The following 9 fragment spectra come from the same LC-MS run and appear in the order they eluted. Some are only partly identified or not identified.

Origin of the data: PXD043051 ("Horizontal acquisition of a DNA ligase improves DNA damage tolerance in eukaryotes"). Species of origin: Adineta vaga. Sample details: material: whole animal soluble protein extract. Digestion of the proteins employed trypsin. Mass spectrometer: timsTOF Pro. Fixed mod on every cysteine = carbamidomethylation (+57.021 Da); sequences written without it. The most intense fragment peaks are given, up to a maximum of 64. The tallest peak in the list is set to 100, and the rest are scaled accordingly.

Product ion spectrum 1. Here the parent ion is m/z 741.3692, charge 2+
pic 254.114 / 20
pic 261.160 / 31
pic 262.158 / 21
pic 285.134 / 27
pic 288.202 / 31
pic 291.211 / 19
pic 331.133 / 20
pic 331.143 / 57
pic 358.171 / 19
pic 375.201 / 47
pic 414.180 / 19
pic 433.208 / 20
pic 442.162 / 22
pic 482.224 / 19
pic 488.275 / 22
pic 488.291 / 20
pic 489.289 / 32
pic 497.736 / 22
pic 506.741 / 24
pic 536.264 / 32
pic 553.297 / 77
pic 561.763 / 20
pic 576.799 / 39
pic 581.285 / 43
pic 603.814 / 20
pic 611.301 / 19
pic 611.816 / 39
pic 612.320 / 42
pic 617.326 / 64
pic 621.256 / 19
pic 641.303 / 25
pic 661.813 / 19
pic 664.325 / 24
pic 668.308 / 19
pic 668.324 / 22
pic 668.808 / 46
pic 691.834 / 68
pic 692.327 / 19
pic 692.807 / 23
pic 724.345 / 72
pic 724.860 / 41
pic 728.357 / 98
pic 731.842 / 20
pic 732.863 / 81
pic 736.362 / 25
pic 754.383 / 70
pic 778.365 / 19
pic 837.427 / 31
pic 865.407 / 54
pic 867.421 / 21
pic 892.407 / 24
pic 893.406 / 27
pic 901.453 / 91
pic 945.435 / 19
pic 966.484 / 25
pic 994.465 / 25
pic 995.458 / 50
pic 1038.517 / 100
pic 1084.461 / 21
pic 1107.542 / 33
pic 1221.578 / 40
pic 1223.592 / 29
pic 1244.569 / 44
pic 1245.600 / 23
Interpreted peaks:
  261.16 y2 +NK
  375.20 y3 +N
  488.28 y4 +I
  617.33 y5 +E
  754.38 y6 +H
  901.45 y7 +F
  1038.52 y8 +H
  611.82 y10(2+) +AI
  691.83 y11(2+) +C
  331.14 b3 +VCA
  581.29 b5 +IH
  728.36 b6 +F
  865.41 b7 +H
  433.21 b7(2+)
  994.47 b8 +E
  497.74 b8(2+)
  1107.54 b9 +I
  1221.58 b10 +N
  611.30 b10(2+)
  668.32 b11(2+) +N
  358.17 y3-17
  736.36 y6-18
  732.86 parent-17(2+)
  285.13 internal-HF
  414.18 internal-FHE
  612.32 y10(2+) iso1
Peptide matches:
1. VCAIHFHEINNK: 99%
Modified residues: only the fixed ones; Chemical formula: C65H100N20O18S; Explained intensity: 52%; Stretches of unproven order: none

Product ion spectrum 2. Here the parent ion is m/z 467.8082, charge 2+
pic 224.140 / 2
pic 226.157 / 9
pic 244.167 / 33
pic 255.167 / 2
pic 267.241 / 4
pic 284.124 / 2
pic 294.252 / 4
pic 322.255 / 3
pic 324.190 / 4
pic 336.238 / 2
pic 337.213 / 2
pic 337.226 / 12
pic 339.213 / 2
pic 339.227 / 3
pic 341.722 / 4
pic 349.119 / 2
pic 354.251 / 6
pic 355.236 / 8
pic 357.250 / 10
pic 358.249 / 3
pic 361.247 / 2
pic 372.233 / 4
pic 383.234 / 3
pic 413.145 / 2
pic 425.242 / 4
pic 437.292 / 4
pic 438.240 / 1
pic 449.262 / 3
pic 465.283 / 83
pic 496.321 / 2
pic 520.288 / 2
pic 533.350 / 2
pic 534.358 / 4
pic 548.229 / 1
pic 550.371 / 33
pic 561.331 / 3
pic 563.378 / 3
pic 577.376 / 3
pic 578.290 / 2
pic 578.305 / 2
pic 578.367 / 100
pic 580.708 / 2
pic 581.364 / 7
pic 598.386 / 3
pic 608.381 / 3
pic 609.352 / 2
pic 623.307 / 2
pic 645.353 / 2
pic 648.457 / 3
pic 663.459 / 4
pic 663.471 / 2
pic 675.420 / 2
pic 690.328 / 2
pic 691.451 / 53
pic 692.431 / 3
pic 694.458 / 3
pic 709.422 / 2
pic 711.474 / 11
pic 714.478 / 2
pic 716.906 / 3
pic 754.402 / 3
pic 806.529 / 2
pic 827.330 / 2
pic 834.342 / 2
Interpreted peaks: nothing assigned
Peptide matches: no reliable match

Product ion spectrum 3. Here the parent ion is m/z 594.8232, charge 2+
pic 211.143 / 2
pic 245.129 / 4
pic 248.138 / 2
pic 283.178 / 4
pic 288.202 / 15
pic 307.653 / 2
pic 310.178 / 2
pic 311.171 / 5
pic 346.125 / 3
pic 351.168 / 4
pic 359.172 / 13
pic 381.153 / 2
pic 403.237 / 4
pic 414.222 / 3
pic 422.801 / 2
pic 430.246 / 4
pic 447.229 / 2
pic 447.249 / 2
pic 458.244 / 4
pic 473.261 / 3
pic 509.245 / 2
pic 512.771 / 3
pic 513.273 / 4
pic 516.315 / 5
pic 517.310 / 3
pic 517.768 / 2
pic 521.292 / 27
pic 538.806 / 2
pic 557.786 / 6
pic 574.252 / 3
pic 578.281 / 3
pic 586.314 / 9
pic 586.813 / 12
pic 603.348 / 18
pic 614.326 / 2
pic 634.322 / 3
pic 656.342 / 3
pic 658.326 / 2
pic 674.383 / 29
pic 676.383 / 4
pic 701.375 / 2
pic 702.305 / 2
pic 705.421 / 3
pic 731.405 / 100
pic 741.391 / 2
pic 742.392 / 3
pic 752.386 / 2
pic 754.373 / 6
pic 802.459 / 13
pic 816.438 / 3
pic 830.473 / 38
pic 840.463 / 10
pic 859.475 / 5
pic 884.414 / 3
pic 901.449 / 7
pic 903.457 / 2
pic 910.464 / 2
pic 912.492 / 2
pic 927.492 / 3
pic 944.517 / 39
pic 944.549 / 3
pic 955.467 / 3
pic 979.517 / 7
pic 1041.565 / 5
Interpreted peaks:
  288.20 y2 +LR
  403.24 y3 +D
  516.32 y4 +I
  603.35 y5 +S
  674.38 y6 +A
  731.41 y7 +G
  830.47 y8 +V
  944.52 y9 +N
  1041.57 y10 +P
  521.29 y10(2+)
  245.13 b2 +FP
  359.17 b3 +N
  458.24 b4 +V
  901.45 b9
  927.49 y9-17
  512.77 y10-17(2+)
  884.41 b9-17
  430.25 a4
  586.31 parent-17(2+)
  311.17 internal-PNV
  513.27 y10-17(2+) iso1
  586.81 parent-17(2+) iso1
Peptide matches:
1. FPNVGASIDLR: 99%
Modified residues: none; Chemical formula: C53H85N15O16; Explained intensity: 71%; Stretches of unproven order: L10-R11

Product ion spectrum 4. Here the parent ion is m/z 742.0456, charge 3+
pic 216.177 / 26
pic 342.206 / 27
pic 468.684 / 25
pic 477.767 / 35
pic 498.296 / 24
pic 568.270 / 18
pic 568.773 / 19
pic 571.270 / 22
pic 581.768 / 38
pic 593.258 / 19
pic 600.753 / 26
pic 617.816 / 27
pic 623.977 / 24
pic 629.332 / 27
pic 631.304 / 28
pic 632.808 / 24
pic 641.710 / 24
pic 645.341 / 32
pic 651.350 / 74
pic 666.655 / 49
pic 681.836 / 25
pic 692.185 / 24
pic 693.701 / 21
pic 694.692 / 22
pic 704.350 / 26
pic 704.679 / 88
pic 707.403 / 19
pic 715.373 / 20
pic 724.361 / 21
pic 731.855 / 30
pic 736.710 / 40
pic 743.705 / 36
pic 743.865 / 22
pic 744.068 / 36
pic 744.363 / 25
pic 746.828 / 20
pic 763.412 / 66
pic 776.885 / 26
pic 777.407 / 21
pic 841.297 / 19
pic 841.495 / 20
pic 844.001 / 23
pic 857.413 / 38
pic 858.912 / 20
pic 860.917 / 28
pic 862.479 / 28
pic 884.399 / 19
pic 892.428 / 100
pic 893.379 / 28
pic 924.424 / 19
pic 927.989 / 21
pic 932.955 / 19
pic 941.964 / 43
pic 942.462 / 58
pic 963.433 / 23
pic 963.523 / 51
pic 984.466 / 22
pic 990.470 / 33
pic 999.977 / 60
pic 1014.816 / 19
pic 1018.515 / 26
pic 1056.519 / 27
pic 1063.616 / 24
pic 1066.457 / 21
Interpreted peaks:
  763.41 y6
  862.48 y7 +V
  963.52 y8 +T
  776.89 y13(2+)
  892.43 y15(2+) +AC
  941.96 y16(2+) +V
  666.66 y17(3+) +D
  704.35 y18(3+) +L
  342.21 b3 +LLD
  924.42 b8
  581.77 b10(2+) +TH
  631.30 b11(2+) +V
  681.84 b12(2+) +T
  932.96 y16-18(2+)
  990.47 y17-18(2+)
  942.46 y16(2+) iso1
Peptide matches:
1. LLDVACHDTHVTVQEFALR: 90%
Modified residues: only the fixed ones; Chemical formula: C97H154N28O30S; Explained intensity: 32%; Stretches of unproven order: A5-C6, H7-D8, T9-H10, Q14-R19

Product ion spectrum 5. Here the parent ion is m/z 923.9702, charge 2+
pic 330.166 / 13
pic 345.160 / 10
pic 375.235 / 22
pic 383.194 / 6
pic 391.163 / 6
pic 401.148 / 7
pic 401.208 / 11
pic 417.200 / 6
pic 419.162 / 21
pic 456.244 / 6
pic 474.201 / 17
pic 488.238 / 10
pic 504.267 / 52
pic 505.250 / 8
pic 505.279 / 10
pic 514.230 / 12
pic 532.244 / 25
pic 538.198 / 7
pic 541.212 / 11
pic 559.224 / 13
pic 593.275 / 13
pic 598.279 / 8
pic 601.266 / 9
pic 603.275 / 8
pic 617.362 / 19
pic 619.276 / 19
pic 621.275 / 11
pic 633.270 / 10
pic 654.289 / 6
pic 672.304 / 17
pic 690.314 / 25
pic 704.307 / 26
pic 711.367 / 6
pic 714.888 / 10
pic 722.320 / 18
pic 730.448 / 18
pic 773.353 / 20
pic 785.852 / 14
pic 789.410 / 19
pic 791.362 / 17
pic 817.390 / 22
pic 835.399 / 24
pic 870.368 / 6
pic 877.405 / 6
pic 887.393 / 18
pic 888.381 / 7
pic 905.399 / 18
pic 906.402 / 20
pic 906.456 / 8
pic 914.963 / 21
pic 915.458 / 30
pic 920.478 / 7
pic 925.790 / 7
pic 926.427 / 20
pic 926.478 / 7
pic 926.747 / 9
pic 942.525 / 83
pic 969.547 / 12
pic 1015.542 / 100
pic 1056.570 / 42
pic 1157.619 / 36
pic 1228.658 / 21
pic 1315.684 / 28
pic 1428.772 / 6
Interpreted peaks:
  375.24 y3 +SLR
  617.36 y5 +LE
  730.45 y6 +L
  1157.62 y10
  1228.66 y11 +A
  1315.68 y12 +S
  1428.77 y13 +I
  714.89 y13(2+)
  419.16 b4
  532.24 b5 +I
  619.28 b6 +S
  690.31 b7 +A
  401.15 b4-18
  514.23 b5-18
  601.27 b6-18
  672.30 b7-18
  391.16 a4
  914.96 parent-18(2+)
  915.46 parent-17(2+)
  330.17 internal-SEI
  417.20 internal-SEIS
Peptide matches:
1. MASEISASNPELLESLR: 90%
Modified residues: none; Chemical formula: C77H131N21O29S; Explained intensity: 33%; Stretches of unproven order: M1-E4, S8-E11, L13-E14, S15-R17

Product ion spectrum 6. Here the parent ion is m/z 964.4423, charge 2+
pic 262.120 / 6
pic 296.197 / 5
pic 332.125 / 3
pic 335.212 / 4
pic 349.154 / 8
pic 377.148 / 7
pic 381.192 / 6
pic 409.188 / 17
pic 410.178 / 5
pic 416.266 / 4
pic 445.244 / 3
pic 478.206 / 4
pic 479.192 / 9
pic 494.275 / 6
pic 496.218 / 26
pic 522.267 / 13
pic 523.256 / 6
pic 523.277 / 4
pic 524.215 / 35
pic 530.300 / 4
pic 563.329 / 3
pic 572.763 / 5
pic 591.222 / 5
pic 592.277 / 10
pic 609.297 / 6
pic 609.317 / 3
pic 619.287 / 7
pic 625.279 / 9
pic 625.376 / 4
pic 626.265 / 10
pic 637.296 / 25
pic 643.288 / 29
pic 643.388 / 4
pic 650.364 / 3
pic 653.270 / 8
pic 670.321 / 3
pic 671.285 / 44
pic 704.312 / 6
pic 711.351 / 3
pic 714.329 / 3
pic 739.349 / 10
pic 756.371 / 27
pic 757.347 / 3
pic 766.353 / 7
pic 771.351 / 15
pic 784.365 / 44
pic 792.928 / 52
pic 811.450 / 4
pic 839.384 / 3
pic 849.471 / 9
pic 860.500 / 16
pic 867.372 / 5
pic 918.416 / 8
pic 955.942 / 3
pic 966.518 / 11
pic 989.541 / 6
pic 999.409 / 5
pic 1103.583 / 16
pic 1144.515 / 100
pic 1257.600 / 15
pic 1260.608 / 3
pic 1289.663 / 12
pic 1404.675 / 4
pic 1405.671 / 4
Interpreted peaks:
  714.33 y5
  771.35 y6 +G
  918.42 y7 +F
  1144.52 y9 +PE
  572.76 y9(2+)
  1257.60 y10 +I
  1404.68 y11 +F
  377.15 b4
  524.22 b5 +F
  671.29 b6 +F
  784.37 b7 +I
  653.27 b6-18
  766.35 b7-18
  496.22 a5
  643.29 a6
  756.37 a7
  955.94 parent-17(2+)
  262.12 internal-GGF
  409.19 internal-GGFF
  591.22 internal-PEFGC
  1405.67 y11 iso1
Peptide matches:
1. FDGGFFIPEFGCLYMK: 90%
Modified residues: only the fixed ones; Chemical formula: C93H126N18O23S2; Explained intensity: 55%; Stretches of unproven order: F1-G4, P8-E9, C12-K16

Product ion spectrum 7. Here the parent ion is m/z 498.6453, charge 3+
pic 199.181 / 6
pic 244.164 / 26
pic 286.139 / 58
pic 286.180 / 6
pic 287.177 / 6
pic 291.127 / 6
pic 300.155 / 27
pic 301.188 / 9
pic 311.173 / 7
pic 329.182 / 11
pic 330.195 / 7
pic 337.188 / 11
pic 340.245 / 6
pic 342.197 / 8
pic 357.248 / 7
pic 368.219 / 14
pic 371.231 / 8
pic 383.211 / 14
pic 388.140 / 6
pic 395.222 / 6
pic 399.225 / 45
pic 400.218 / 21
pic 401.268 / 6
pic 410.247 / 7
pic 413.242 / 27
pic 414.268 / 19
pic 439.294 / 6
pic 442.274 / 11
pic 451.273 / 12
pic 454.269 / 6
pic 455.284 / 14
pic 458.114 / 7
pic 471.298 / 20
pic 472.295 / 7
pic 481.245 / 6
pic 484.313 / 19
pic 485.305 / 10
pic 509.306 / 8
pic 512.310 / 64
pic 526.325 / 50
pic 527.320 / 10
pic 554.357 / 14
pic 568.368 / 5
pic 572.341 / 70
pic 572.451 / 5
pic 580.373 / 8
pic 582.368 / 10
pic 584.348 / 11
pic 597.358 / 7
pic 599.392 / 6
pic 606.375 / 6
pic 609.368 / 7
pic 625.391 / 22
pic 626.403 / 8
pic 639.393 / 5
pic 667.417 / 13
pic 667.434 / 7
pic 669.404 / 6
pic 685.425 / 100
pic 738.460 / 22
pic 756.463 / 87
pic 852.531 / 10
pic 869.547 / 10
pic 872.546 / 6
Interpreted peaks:
  244.16 y2 +PK
  357.25 y3 +L
  471.30 y4 +N
  572.34 y5 +T
  685.43 y6 +L
  756.46 y7 +A
  869.55 y8 +L
  286.14 b3 +VAD
  399.23 b4 +I
  512.31 b5 +L
  625.39 b6 +L
  454.27 y4-17
  667.42 y6-18
  738.46 y7-18
  852.53 y8-17
  371.23 a4
  484.31 a5
  300.16 internal-ADI
  311.17 internal-LTN-18
  329.18 internal-LTN
  400.22 internal-ALTN
  413.24 internal-ADIL
  455.28 internal-DILL
Peptide matches:
1. VADILLLALTNLPK: 99%
Modified residues: none; Chemical formula: C70H124N16O19; Explained intensity: 65%; Stretches of unproven order: V1-D3, P13-K14

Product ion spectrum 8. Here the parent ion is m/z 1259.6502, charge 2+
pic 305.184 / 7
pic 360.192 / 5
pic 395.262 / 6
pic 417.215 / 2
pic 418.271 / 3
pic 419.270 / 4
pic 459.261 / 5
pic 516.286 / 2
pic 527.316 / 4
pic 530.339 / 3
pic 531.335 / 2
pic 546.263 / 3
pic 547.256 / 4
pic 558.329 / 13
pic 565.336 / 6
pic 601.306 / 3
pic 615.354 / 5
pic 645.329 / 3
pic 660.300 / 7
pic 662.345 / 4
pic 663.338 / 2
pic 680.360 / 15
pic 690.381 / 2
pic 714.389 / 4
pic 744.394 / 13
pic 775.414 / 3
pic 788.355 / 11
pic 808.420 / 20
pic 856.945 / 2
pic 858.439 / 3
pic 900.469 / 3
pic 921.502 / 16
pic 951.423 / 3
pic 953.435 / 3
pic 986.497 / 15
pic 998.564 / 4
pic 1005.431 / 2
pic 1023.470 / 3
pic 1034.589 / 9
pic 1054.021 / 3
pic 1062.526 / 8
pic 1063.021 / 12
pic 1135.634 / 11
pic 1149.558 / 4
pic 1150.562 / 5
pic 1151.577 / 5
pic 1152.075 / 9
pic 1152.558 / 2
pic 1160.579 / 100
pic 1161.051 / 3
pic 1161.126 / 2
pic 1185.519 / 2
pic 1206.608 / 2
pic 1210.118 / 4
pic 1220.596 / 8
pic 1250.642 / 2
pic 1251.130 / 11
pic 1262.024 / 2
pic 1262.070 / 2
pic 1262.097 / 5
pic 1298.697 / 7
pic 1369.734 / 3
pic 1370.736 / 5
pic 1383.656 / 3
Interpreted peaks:
  305.18 y3 +SAK
  418.27 y4 +L
  565.34 y5 +F
  680.36 y6 +D
  808.42 y7 +Q
  921.50 y8 +L
  1034.59 y9 +L
  1135.63 y10 +T
  1298.70 y11 +Y
  1369.73 y12 +A
  1062.53 y18(2+)
  1160.58 y20(2+) +PV
  1210.12 y21(2+) +V
  395.26 b4
  558.33 b5 +Y
  615.35 b6 +G
  744.39 b7 +E
  858.44 b8 +N
  986.50 b9 +Q
  1149.56 b10 +Y
  1220.60 b11 +A
  1383.66 b12 +Y
  662.35 y6-18
  663.34 y6-17
  1151.58 y20-18(2+)
  1152.08 y20-17(2+)
  1250.64 parent-18(2+)
  1251.13 parent-17(2+)
  360.19 internal-PVY
  417.22 internal-PVYG
  459.26 internal-VPVY
  660.30 internal-PVYGEN
  1063.02 y18(2+) iso1
  1150.56 b10 iso1
Peptide matches:
1. VVPVYGENQYAYTLLQDFLSAK: 99%
Modified residues: none; Chemical formula: C118H176N26O35; Explained intensity: 78%; Stretches of unproven order: P3-V4, S20-K22

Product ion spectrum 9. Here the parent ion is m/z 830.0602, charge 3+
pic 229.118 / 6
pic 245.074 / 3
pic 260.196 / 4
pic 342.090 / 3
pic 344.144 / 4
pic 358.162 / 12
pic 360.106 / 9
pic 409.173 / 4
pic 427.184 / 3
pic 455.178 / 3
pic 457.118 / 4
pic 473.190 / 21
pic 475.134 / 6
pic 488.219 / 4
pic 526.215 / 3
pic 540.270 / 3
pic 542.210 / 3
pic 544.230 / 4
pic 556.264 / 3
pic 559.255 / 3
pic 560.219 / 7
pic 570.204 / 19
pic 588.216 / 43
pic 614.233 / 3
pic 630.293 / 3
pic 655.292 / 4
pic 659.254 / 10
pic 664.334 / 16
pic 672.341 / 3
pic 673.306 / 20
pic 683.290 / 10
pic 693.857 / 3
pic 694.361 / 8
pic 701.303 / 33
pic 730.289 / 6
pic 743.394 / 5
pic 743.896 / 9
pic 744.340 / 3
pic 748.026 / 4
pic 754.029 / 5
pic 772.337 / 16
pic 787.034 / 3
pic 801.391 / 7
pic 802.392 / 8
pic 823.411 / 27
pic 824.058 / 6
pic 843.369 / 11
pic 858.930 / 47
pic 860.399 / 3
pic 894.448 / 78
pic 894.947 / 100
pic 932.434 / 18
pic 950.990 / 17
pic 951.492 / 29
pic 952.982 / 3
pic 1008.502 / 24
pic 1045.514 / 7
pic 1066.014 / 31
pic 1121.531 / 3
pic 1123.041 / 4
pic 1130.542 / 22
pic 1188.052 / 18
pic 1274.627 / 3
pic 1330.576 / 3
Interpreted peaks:
  260.20 y2 +LK
  664.33 y6
  801.39 y7 +H
  932.43 y8 +M
  1045.51 y9 +I
  693.86 y12(2+) +LDI
  743.39 y13(2+) +V
  823.41 y14(2+) +C
  858.93 y15(2+) +A
  894.45 y16(2+) +A
  950.99 y17(2+) +I
  1008.50 y18(2+) +D
  1066.01 y19(2+) +D
  1130.54 y20(2+) +E
  754.03 y20(3+)
  1188.05 y21(2+) +D
  229.12 b2 +LD
  358.16 b3 +E
  473.19 b4 +D
  588.22 b5 +D
  701.30 b6 +I
  772.34 b7 +A
  843.37 b8 +A
  1330.58 b12
  1121.53 y20-18(2+)
  455.18 b4-18
  570.20 b5-18
  683.29 b6-18
  560.22 a5
  673.31 a6
  744.34 a7
  824.06 parent-18(3+)
  344.14 internal-DDI
  360.11 internal-DED
  475.13 internal-DEDD
  488.22 internal-CVLD
  743.90 y13(2+) iso1
  894.95 y16(2+) iso1
  951.49 y17(2+) iso1
Peptide matches:
1. LDEDDIAACVLDIIMHGSEMLK: 99%
Modified residues: only the fixed ones; Chemical formula: C105H174N26O37S3; Explained intensity: 88%; Stretches of unproven order: L11-D12, G17-M20, L21-K22